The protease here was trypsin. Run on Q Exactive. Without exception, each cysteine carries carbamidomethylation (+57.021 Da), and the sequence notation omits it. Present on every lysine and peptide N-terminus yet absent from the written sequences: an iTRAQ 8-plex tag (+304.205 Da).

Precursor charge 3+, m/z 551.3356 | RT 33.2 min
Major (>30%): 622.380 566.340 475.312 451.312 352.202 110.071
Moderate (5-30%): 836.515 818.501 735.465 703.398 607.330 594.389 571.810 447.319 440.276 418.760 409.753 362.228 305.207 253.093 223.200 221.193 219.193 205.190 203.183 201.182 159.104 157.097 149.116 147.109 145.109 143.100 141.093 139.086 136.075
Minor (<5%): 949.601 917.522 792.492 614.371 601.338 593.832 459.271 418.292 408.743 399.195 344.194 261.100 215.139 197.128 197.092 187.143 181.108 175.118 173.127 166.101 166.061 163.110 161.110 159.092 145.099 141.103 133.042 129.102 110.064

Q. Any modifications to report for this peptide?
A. No, nothing to report.

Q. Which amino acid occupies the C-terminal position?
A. K, that is, lysine.

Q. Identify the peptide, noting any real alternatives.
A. GLFITIHDK
Conf.: confident, 99%

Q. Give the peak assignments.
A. y1 +K at 451.312 | y2 +D at 566.340 | y3 +H at 703.398 | y3^2+ at 352.202 | y4^2+ +I at 408.743 | y5 +T at 917.522 | y5^2+ at 459.271 | b1 +G at 362.228 | b2 +L at 475.312 | b3 +F at 622.380 | b4 +I at 735.465 | b5 +T at 836.515 | b6 +I at 949.601 | b8^2+ +HD at 601.338 | b5-18 at 818.501 | a2 at 447.319 | a3 at 594.389 | int HD at 253.093 | imm(H) at 110.071 | tag ion at 305.207

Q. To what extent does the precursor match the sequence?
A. That is an error of -4.2 ppm, since the calculated m/z is 551.3379.

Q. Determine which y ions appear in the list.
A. y1, y2, y3, y4 and y5.

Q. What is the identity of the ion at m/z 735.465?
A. Identity of m/z 735.465: b4 - the first 4 residues (GLFI), charge 1+.

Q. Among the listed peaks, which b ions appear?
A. b1, b2, b3, b4, b5, b6 and b8.